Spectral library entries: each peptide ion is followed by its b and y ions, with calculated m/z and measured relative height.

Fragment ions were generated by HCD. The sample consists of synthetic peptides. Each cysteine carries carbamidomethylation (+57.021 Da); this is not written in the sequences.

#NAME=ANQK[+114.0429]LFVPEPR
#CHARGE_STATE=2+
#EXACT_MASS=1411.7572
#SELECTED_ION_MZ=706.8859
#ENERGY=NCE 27
# Product m/z, I(rel), Annotation
175.119, 10, y1
186.087, 40, b2
272.172, 320, y2
314.146, 70, b3
401.214, 20, y3
498.267, 999, y4
550.317, 20, y8++
556.284, 120, b4
597.336, 340, y5
614.346, 120, y9++
669.368, 130, b5
671.367, 40, y10++
744.404, 529, y6
816.436, 120, b6
857.488, 460, y7
915.505, 360, b7
1012.557, 10, b8
1099.626, 170, y8
1141.600, 40, b9
1227.684, 20, y9

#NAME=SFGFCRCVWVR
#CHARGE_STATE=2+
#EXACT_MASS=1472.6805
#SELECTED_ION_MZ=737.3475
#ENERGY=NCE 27
# Product m/z, I(rel), Annotation
175.119, 999, y1
235.108, 170, b2
274.187, 110, y2
292.129, 180, b3
438.237, 50, y6++
460.267, 180, y3
559.335, 110, y4
600.758, 200, b9++
620.297, 100, y9++
650.292, 90, b10++
693.832, 70, y10++
719.366, 500, y5
755.329, 100, b6
1014.428, 250, b8
1200.508, 180, b9
1299.576, 490, b10

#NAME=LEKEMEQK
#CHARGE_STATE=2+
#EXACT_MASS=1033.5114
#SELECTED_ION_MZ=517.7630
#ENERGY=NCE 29
# Product m/z, I(rel), Annotation
147.113, 896, y1
243.134, 775, b2
275.171, 190, y2
396.700, 603, y6++
461.221, 396, y7++
535.254, 172, y4
664.297, 999, y5
760.355, 155, b6
921.435, 448, y7

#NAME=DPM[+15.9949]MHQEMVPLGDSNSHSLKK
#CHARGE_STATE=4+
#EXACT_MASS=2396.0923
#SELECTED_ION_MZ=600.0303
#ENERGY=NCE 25
# Product m/z, I(rel), Annotation
147.113, 40, y1
213.087, 10, b2
275.208, 10, y2
428.230, 410, y12+++
443.165, 60, b7++
450.749, 40, y8++
461.253, 20, y13+++
508.685, 220, b8++
536.773, 110, y10++
558.220, 130, b9++
593.315, 90, y11++
606.746, 10, b10++
641.841, 999, y12++
680.000, 10, y18+++
691.375, 70, y13++
699.415, 10, y6
729.011, 80, y19+++
756.896, 20, y14++
761.362, 10, y20+++
885.323, 30, b7
900.490, 20, y8
1016.363, 120, b8
1072.538, 30, y10
1115.432, 110, b9

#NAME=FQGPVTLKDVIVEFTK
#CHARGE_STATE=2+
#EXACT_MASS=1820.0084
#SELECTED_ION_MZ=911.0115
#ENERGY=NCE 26
# Product m/z, I(rel), Annotation
147.113, 60, y1
248.160, 140, y2
276.134, 170, b2
333.156, 50, b3
395.229, 190, y3
524.271, 170, y4
529.277, 50, b5
599.845, 10, b11++
623.340, 100, y5
630.325, 30, b6
646.877, 20, y11++
649.379, 20, b12++
713.901, 80, b13++
736.424, 60, y6
743.409, 60, b7
744.937, 240, y13++
773.448, 999, y14++
787.435, 20, b14++
835.492, 60, y7
837.477, 100, y15++
837.959, 100, b15++
871.504, 10, b8
950.519, 110, y8
986.531, 40, b9
1078.614, 120, y9
1085.599, 60, b10
1191.698, 90, y10
1198.683, 70, b11
1292.746, 130, y11
1297.751, 70, b12
1426.794, 80, b13
1488.867, 20, y13
1545.889, 90, y14
1573.862, 30, b14
1674.910, 10, b15

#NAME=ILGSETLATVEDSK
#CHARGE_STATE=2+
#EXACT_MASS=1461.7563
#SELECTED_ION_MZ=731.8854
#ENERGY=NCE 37
# Product m/z, I(rel), Annotation
147.113, 120, y1
227.175, 699, b2
234.145, 679, y2
284.197, 240, b3
349.172, 450, y3
371.229, 40, b4
478.214, 659, y4
482.253, 20, y9++
577.283, 480, y5
601.319, 50, b6
678.330, 799, y6
749.368, 999, y7
862.452, 420, y8
963.499, 450, y9
1092.542, 150, y10
1179.574, 130, y11
1236.595, 689, y12
1349.679, 100, y13

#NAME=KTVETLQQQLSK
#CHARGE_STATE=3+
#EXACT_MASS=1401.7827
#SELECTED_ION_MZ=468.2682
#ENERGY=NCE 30
# Product m/z, I(rel), Annotation
147.113, 270, y1
230.150, 20, b2
234.145, 509, y2
329.218, 70, b3
347.229, 250, y3
366.206, 30, y6++
400.729, 20, b7++
458.261, 400, b4
475.287, 210, y4
559.309, 999, b5
585.330, 210, b10++
587.327, 110, y10++
603.346, 579, y5
672.393, 400, b6
731.405, 659, y6
800.451, 120, b7
844.489, 50, y7
928.510, 20, b8